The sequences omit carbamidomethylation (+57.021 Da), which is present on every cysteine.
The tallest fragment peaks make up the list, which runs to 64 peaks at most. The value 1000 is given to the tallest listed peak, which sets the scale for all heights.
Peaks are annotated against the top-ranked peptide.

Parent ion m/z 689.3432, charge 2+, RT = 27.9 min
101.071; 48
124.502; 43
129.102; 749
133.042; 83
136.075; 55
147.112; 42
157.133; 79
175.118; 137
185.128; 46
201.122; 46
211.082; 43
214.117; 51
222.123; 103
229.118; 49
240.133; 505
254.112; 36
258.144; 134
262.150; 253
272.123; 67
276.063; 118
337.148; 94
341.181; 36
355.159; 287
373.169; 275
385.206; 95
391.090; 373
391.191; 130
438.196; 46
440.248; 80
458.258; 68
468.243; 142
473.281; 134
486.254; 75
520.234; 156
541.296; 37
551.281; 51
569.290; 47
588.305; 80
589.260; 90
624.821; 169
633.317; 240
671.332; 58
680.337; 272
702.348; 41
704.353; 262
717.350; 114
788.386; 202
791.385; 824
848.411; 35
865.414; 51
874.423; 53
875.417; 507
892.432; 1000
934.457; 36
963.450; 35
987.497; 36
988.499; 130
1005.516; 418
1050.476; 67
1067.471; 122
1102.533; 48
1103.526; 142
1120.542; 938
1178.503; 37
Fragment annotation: 175.118 (y(1) +R) | 262.150 (y(2) +S) | 391.191 (y(3) +E) | 520.234 (y(4) +E) | 633.317 (y(5) +L) | 704.353 (y(6) +A) | 791.385 (y(7) +S) | 892.432 (y(8) +T) | 1005.516 (y(9) +L) | 1120.542 (y(10) +D) | 624.821 (y(11)^2 +K) | 258.144 (b(2) +EK) | 373.169 (b(3) +D) | 486.254 (b(4) +L) | 987.497 (b(9)) | 874.423 (y(8)-H2O) | 1102.533 (y(10)-H2O) | 240.133 (b(2)-H2O) | 355.159 (b(3)-H2O) | 468.243 (b(4)-H2O) | 569.290 (b(5)-H2O) | 458.258 (a(4)) | 680.337 (prec-H2O^2) | 157.133 (internal AL-CO) | 185.128 (internal AL) | 201.122 (internal DL-CO) | 229.118 (internal DL)
Best hit: EKDLTSALEESR
Certainty: 99%
Modifications: none; Monoisotopic mass: 1376.6783 Da; Precursor mass error: -4.7 ppm; Intensity explained: 62%; Source protein: Rootletin-like isoform X1 (LOC116290534, A0A6P8HCS5); Location: 1409-1420

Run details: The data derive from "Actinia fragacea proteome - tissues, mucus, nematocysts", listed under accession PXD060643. The sample was taken from Actinia fragacea. Sample details: extract: SDT buffer protein extract, trypsin digest. The enzyme used for digestion was trypsin. Data were collected with HCD fragmentation on Q Exactive HF.